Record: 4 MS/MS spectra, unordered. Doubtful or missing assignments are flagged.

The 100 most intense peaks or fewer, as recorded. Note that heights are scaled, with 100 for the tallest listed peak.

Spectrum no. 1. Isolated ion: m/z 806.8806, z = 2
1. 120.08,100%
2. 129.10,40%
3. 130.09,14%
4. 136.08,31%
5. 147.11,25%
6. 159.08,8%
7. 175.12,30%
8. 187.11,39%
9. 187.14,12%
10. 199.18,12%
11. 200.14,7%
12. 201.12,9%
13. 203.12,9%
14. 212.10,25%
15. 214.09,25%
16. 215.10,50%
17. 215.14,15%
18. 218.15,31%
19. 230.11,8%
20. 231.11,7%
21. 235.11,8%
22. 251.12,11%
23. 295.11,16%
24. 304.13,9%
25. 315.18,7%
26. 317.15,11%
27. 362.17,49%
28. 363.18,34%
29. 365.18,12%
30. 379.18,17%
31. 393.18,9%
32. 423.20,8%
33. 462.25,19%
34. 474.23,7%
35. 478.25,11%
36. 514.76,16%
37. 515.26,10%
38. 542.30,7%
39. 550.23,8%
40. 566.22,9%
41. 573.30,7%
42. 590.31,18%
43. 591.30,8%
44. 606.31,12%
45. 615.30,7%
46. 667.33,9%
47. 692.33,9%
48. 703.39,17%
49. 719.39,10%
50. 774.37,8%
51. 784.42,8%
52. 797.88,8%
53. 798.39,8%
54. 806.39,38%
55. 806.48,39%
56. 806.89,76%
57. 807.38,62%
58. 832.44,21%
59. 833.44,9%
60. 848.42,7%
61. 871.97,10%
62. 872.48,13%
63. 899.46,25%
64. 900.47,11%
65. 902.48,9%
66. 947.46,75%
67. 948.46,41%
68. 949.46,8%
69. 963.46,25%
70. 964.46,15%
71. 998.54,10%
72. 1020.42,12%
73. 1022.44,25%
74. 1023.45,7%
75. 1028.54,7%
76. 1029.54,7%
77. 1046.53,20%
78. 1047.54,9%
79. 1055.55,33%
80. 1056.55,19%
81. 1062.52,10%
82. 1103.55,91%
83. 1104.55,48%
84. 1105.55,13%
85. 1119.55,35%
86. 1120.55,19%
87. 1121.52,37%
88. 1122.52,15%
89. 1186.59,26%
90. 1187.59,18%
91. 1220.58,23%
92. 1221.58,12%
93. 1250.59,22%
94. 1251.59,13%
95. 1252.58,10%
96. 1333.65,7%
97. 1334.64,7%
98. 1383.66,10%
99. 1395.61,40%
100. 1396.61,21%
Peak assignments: 120.08 (imm. F) | 129.10 (y1-H2O) | 130.09 (y1-NH3) | 136.08 (imm. Y) | 147.11 (y1) | 159.08 (b2) | 200.14 (y2-H2O) | 201.12 (y2-NH3) | 212.10 (b3-H2O) | 218.15 (y2) | 230.11 (b3) | 365.18 (a4) | 393.18 (b4) | 474.23 (b5-H2O) | 573.30 (b6-H2O) | 591.30 (b6) | 692.33 (y11++) | 797.88 (precursor-H2O++) | 798.39 (precursor-H2O++ isotope) | 1020.42 (b9) | 1022.44 (y8) | 1023.45 (y8 isotope) | 1121.52 (y9) | 1122.52 (y9 isotope) | 1220.58 (y10) | 1221.58 (y10 isotope) | 1383.66 (y11) | 1395.61 (b12) | 1396.61 (b12 isotope)
Hits:
1. GTAYVVYEDIFDAK + a sodium ion in place of a proton (+21.982 Da) (site open) 90%

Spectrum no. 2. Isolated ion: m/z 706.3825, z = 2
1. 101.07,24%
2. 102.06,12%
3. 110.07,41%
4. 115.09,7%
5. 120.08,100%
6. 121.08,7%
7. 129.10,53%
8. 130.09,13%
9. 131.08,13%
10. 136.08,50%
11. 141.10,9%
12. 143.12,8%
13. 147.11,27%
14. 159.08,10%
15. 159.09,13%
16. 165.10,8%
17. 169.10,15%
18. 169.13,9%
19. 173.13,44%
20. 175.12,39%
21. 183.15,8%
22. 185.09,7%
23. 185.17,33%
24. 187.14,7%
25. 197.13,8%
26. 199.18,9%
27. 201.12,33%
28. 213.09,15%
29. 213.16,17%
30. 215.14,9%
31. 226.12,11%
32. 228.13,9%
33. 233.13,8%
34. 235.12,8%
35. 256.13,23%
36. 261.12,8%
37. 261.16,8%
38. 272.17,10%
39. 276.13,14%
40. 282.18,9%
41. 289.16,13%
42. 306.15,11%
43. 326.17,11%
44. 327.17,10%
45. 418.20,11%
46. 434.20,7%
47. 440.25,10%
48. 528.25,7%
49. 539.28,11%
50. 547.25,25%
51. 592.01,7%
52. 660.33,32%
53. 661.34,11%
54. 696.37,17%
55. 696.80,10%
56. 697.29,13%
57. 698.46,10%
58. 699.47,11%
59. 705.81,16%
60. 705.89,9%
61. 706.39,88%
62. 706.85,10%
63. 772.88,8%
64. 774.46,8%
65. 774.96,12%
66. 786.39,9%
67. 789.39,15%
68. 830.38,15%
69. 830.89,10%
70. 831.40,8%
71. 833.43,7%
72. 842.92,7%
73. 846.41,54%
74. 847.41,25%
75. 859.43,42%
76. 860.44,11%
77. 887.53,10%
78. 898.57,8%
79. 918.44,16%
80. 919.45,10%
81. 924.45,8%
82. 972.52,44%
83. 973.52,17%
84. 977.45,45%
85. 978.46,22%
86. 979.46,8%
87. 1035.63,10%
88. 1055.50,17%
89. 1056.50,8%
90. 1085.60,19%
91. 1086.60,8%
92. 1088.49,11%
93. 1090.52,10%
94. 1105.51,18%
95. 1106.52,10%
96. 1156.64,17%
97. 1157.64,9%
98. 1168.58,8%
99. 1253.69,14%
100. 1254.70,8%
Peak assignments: 131.08 (a1) | 136.08 (imm. Y) | 159.08 (b1) | 175.12 (y1) | 228.13 (a2) | 256.13 (b2) | 282.18 (internal PAI) | 327.17 (b3) | 440.25 (b4) | 696.37 (y6) | 706.39 (precursor++) | 859.43 (y7) | 860.44 (y7 isotope) | 972.52 (y8) | 973.52 (y8 isotope) | 1085.60 (y9) | 1086.60 (y9 isotope) | 1156.64 (y10) | 1157.64 (y10 isotope) | 1253.69 (y11) | 1254.70 (y11 isotope)
Hits:
1. [Carbamidomethyl]-TPAILYTYSGLR 85%
Formula: C65H102N16O19; Residues the ladder does not order: T7-L11

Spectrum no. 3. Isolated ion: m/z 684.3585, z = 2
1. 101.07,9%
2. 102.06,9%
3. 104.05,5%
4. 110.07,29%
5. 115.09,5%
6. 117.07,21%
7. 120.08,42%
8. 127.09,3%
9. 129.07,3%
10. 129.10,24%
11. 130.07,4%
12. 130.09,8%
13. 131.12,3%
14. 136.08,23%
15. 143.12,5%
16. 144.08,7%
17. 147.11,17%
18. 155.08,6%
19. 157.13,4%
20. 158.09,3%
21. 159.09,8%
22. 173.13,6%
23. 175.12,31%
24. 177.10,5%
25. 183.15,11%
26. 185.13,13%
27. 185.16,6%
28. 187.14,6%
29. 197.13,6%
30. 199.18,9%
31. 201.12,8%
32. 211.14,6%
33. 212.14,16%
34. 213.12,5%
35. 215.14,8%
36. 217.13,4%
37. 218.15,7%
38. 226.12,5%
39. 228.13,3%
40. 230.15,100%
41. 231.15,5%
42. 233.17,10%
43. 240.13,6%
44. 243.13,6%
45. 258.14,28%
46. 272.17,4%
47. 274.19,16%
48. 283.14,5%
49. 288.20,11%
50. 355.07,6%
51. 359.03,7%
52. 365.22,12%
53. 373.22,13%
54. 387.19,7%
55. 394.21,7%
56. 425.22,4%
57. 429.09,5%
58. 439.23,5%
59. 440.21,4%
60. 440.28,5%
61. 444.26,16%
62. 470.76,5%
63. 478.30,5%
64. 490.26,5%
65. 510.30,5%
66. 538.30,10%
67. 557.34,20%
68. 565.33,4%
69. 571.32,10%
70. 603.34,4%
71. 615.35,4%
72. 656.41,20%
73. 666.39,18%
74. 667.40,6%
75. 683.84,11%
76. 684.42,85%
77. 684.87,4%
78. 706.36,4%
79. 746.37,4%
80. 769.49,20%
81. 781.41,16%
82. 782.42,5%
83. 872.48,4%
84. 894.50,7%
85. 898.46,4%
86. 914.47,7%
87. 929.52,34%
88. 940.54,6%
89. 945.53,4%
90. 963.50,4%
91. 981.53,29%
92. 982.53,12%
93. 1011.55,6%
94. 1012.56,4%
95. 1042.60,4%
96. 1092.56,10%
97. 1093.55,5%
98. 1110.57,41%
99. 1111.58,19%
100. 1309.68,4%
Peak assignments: 102.06 (imm. E) | 117.07 (a1) | 120.08 (imm. F) | 129.10 (y1-H2O) | 130.09 (y1-NH3) | 147.11 (y1) | 201.12 (y2-NH3) | 218.15 (y2) | 230.15 (a2) | 231.15 (a2 isotope) | 240.13 (b2-H2O) | 258.14 (b2) | 365.22 (y3) | 387.19 (b3) | 439.23 (y8-NH3++) | 478.30 (y4) | 565.33 (y5) | 666.39 (y6) | 781.41 (y7) | 782.42 (y7 isotope) | 894.50 (y8) | 963.50 (y9-H2O) | 981.53 (y9) | 982.53 (y9 isotope) | 1092.56 (y10-H2O) | 1110.57 (y10) | 1111.58 (y10 isotope)
Hits:
1. [Carbamidomethyl]-SLESLDTSLFAK 55%

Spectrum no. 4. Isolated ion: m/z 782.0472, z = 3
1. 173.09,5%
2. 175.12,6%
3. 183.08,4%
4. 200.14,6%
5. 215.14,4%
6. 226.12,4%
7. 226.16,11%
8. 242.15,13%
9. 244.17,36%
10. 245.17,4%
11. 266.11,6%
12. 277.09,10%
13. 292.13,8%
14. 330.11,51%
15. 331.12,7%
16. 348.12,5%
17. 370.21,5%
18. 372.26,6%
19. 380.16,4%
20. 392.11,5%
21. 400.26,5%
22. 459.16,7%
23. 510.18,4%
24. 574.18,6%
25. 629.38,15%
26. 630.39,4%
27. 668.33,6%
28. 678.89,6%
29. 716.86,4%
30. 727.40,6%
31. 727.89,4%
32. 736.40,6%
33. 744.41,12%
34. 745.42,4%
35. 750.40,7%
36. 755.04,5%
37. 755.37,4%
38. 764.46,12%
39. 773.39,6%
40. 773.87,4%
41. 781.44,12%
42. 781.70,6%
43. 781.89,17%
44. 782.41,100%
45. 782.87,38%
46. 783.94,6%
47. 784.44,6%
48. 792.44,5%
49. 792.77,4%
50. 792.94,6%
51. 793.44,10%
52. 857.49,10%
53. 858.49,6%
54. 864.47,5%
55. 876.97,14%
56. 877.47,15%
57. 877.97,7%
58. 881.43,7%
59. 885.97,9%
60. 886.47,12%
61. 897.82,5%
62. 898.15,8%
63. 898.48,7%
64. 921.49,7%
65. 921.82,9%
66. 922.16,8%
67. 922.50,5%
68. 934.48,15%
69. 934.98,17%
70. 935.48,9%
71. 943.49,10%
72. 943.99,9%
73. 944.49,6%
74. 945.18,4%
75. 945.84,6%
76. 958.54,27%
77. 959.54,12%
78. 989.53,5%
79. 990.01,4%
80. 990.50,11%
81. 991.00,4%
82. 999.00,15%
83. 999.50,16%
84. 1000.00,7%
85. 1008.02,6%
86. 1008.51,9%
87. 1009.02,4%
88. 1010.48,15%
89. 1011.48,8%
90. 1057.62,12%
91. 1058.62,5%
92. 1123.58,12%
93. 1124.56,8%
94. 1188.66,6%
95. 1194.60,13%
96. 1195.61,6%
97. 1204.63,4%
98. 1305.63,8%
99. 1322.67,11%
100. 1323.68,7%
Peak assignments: 183.08 (b2) | 200.14 (internal AK) | 215.14 (internal TL) | 226.16 (y2-H2O) | 244.17 (y2) | 245.17 (y2 isotope) | 266.11 (b3-CH4SO) | 277.09 (internal M[Oxidation]E) | 330.11 (b3) | 331.12 (b3 isotope) | 348.12 (internal AM[Oxidation]E) | 372.26 (y3) | 392.11 (internal M[Oxidation]ED) | 459.16 (b4) | 510.18 (b5-CH4SO) | 574.18 (b5) | 629.38 (y5) | 630.39 (y5 isotope) | 678.89 (y12++) | 727.40 (y13-H2O++) | 727.89 (y13-NH3++) | 736.40 (y13++) | 744.41 (y6) | 745.42 (y6 isotope) | 783.94 (y14-H2O++) | 784.44 (y14-H2O++ isotope) | 792.94 (y14++) | 793.44 (y14++ isotope) | 857.49 (y7) | 858.49 (y7 isotope) | 876.97 (y16-H2O++) | 877.47 (y16-H2O++ isotope) | 877.97 (y16-H2O++ 2nd isotope) | 885.97 (y16++) | 886.47 (y16++ isotope) | 934.48 (y17-H2O++) | 934.98 (y17-H2O++ isotope) | 935.48 (y17-H2O++ 2nd isotope) | 943.49 (y17++) | 943.99 (y17++ isotope) | 944.49 (y17++ 2nd isotope) | 958.54 (y8) | 959.54 (y8 isotope) | 999.00 (y18-H2O++) | 999.50 (y18-H2O++ isotope) | 1000.00 (y18-H2O++ 2nd isotope) | 1008.02 (y18++) | 1008.51 (y18++ isotope) | 1009.02 (y18++ 2nd isotope) | 1057.62 (y9) | 1058.62 (y9 isotope)
Hits:
1. [Glu->pyro-Glu]-EAM[Oxidation]EDGEIDGNKVTLDWAKPK 30%

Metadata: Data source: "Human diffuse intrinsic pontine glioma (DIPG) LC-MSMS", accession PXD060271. The sample was prepared from Homo sapiens. Protease: trypsin. Instrument = Q Exactive HF; fragmentation = HCD.